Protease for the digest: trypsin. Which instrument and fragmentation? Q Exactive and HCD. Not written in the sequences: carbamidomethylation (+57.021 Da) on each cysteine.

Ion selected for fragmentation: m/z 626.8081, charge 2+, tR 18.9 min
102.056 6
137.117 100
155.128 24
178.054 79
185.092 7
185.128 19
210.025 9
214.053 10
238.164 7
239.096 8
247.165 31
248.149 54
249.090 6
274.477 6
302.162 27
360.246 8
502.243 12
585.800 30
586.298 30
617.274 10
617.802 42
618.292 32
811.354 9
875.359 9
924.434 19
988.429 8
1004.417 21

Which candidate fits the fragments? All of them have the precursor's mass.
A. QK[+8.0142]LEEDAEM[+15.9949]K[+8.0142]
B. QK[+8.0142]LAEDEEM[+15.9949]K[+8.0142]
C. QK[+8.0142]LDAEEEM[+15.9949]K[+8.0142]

Answer: A
Matches among the b and y ions: 6 for A, 4 for B and 4 for C.

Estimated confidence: 99%
Interpreted peaks: 102.06 Imm-E; 137.12 y1-18; 155.13 y1; 238.16 y2-64; 247.17 b2-18; 248.15 b2-17; 302.16 y2; 360.25 b3-18; 502.24 y4; 617.27 y5; 617.80 precursor-18(2+); 618.29 precursor-17(2+); 811.35 y7-64; 875.36 y7; 988.43 y8